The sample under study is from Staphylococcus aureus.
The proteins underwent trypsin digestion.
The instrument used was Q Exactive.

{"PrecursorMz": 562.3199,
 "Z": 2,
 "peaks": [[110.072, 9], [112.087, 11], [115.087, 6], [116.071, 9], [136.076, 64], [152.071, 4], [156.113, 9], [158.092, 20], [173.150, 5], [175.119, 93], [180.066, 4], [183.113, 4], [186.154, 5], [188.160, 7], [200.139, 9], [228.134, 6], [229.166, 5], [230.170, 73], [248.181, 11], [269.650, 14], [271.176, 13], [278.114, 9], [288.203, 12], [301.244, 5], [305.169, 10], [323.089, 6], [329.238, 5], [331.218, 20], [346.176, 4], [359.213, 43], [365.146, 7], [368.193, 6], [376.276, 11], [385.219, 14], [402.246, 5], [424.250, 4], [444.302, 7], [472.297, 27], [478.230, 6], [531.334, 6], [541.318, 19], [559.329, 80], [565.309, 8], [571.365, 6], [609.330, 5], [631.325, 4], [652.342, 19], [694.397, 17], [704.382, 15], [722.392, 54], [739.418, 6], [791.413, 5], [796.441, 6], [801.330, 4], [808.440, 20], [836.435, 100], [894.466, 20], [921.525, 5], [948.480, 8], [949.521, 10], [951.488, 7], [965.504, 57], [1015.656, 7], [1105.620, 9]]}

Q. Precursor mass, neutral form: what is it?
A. 1122.625 Da, the result of (m/z minus 1.00728) times 2.

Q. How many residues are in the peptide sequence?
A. 7 residues in total.

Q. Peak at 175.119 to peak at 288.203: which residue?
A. Delta = 113.084; match: leucine or isoleucine (L/I) (residue mass 113.084).

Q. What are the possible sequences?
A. {"[+229.1629]-ELSYNIR": 0.99}

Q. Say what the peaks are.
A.
m/z 836.435: b5
m/z 175.119: y1
m/z 559.329: b3
m/z 230.170: tag ion
m/z 136.076: Y immonium
m/z 722.392: b4
m/z 359.213: b1
m/z 472.297: b2
m/z 808.440: a5
m/z 158.092: y1-NH3
m/z 331.218: a1
m/z 541.318: b3-H2O
m/z 652.342: y5
m/z 694.397: a4
m/z 704.382: b4-H2O
m/z 385.219: y3-NH3
m/z 271.176: y2-NH3
m/z 288.203: y2
m/z 112.087: R-NH3 immonium
m/z 949.521: b6
m/z 278.114: int. YN
m/z 200.139: int. NI-CO
m/z 565.309: y4
m/z 444.302: a2
m/z 365.146: int. SYN
m/z 531.334: a3
m/z 228.134: int. NI
m/z 478.230: int. LSYN
m/z 921.525: a6
m/z 402.246: y3

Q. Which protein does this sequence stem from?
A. Signal transduction protein TRAP (GQX37_02070, A0A850FX02), residues 149 to 155 (shared; other genes: 15).

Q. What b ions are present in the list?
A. b1, b2, b3, b4, b5 and b6.